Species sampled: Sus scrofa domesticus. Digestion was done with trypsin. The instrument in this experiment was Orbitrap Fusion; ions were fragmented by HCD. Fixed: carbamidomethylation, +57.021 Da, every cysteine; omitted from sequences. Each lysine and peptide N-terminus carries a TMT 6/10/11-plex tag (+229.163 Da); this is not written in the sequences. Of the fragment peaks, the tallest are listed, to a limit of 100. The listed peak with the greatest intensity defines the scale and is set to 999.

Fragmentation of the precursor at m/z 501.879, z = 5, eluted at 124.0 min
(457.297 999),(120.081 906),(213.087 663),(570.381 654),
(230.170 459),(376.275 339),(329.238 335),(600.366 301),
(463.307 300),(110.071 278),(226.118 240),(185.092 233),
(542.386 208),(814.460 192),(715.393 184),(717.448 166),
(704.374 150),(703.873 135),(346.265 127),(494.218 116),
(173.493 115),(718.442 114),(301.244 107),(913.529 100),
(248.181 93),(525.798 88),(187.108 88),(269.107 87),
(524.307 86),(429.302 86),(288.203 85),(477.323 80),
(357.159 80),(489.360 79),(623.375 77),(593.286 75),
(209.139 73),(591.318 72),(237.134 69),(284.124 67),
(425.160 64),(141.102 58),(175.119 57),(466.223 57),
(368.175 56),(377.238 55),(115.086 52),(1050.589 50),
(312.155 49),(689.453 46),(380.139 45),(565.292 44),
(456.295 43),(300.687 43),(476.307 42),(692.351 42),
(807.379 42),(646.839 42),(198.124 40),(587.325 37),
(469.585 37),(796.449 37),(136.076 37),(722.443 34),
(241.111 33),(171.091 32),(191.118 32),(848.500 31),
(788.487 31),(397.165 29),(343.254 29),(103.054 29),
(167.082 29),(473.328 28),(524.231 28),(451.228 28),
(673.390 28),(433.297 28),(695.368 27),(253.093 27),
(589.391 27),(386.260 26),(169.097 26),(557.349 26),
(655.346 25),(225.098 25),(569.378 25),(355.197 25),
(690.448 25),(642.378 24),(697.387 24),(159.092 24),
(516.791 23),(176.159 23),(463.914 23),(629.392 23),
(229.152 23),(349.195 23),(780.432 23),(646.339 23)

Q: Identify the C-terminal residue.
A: The residue is lysine (K).

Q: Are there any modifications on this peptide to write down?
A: None.

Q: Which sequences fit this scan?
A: VQIFAPDVPQMHVVDHSK
Estimated confidence: secure, 99%
Next best: none

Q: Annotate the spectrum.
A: 110.071 = H immonium | 120.081 = F immonium | 141.102 = internal AP-CO | 169.097 = internal AP | 185.092 = internal PD-CO | 198.124 = internal PQ-CO | 209.139 = internal HV-CO | 213.087 = internal PD | 225.098 = internal HS | 226.118 = internal PQ | 230.170 = cleaved tag | 237.134 = internal HV | 241.111 = internal MH-CO | 253.093 = internal DH | 269.107 = internal MH | 284.124 = internal APD | 300.687 = y3++ | 301.244 = a1 | 312.155 = internal PDV | 329.238 = b1 | 349.195 = y4-H2O++ | 357.159 = internal PQM | 368.175 = internal MHV | 376.275 = y1 | 397.165 = internal QMH | 429.302 = a2 | 451.228 = internal HVVD | 457.297 = b2 | 463.307 = y2 | 469.585 = y10+++ | 494.218 = internal PQMH | 516.791 = y7-H2O++ | 525.798 = y7++ | 542.386 = a3 | 570.381 = b3 | 591.318 = y8++ | 593.286 = internal PQMHV | 600.366 = y3 | 646.339 = y9-H2O++ | 646.839 = y9-NH3++ | 655.346 = y9++ | 689.453 = a4 | 692.351 = internal PQMHVV | 697.387 = y4-H2O | 703.873 = y10++ | 704.374 = y10++ isotope | 715.393 = y4 | 717.448 = b4 | 788.487 = b5 | 796.449 = y5-H2O | 814.460 = y5 | 913.529 = y6 | 1050.589 = y7

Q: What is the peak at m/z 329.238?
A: The peak at m/z 329.238 is the ion b1, which here means the first residue (V), charge 1+.

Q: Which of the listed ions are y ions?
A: y1, y2, y3, y4, y5, y6, y7, y8, y9 and y10.